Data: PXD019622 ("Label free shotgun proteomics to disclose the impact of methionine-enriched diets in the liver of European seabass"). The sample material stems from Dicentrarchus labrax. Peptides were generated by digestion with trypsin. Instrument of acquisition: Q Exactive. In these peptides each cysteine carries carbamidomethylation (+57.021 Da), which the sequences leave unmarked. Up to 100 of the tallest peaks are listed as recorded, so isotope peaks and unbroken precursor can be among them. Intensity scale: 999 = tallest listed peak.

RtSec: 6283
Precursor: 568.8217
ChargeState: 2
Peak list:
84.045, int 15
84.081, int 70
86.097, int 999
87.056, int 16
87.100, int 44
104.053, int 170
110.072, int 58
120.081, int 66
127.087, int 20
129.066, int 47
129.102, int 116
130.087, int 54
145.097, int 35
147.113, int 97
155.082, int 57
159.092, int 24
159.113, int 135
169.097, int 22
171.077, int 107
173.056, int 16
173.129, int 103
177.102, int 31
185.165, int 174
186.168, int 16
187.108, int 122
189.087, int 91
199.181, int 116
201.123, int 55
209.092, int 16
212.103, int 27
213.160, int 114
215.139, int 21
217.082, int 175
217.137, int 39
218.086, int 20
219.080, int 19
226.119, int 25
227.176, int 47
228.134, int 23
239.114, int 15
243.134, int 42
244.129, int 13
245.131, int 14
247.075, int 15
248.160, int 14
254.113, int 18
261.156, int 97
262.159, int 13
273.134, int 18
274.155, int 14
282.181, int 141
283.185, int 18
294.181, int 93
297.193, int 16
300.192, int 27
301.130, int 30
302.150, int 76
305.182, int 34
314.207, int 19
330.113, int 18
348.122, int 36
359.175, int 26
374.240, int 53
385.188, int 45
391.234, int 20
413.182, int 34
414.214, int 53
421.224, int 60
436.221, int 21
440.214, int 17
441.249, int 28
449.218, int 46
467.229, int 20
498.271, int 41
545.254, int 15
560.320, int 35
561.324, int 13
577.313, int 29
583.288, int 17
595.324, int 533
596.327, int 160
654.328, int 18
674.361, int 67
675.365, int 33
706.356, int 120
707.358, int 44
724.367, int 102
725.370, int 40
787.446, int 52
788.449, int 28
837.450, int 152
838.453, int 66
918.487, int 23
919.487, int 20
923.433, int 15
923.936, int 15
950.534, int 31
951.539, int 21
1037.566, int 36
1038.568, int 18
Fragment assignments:
- y1, 147.11
- y2, 294.18
- y3, 441.25
- y4, 498.27
- y5, 595.32
- y6, 724.37
- y7, 837.45
- y8, 950.53
- y9, 1037.57
- b2, 187.11
- b3, 300.19
- y1-H2O, 129.10
- y1-NH3, 130.09
- y6-H2O, 706.36
- b2-H2O, 169.10
- b3-H2O, 282.18
- a2, 159.11
- int. PG-CO, 127.09
- int. PG, 155.08
- int. SI-CO, 173.13
- int. II-CO, 199.18
- int. SI, 201.12
- int. IE-CO, 215.14
- int. II, 227.18
- int. IE, 243.13
- int. PGF, 302.15
- int. SII, 314.21
- int. PGFF, 449.22
- imm(E-H2O), 84.05
- imm(K-NH3), 84.08
- imm(L/I), 86.10
- imm(F), 120.08
- imm(L/I) M+1, 87.10
- b3-H2O M+1, 283.19
- y5 M+1, 596.33
- y6-H2O M+1, 707.36
- y6 M+1, 725.37
- y7 M+1, 838.45
- y8 M+1, 951.54
- y9 M+1, 1038.57
Candidate: VSIIEPGFFK
How sure: 99%
Runners-up: none
Modifications: none
Formula: C56H85N11O14
Error: +1.0 ppm
Explained intensity: 63%
Bond coverage: 9 of 9
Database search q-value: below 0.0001
Protein's organism: Dicentrarchus labrax
Further peaks fit a co-eluting peptide: TDMLNWLNK [z=2] - b2 217.08, y2 261.16, b3 348.12, y3 374.24, y4 560.32, y5 674.36, y6 787.45, y7 918.49